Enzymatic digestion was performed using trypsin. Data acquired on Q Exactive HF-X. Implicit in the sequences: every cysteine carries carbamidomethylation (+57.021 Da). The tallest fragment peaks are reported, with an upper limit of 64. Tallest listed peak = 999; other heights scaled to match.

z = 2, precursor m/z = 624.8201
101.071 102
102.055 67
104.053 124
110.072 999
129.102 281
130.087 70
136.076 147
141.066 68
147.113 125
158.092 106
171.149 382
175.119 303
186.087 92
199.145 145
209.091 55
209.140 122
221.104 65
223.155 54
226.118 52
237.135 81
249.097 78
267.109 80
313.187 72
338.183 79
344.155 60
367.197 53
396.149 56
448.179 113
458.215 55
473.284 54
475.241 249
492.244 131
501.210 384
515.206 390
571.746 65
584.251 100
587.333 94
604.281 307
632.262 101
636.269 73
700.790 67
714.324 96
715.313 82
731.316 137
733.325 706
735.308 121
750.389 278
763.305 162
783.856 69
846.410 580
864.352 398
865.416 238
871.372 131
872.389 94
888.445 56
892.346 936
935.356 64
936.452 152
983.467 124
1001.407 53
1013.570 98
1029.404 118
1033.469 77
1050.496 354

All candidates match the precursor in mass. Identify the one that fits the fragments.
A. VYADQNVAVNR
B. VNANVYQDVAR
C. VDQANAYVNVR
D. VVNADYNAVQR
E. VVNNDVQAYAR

Option: D; peptide: VVNADYNAVQR.

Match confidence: very strong, 99%
Ion assignments:
175.119 y1
473.284 y4
750.389 y6
865.416 y7
936.452 y8
1050.496 y9
199.145 b2
313.187 b3
158.092 y1-NH3
1033.469 y9-NH3
367.197 b4-NH3
171.149 a2
101.071 imm(Q)
136.076 imm(Y)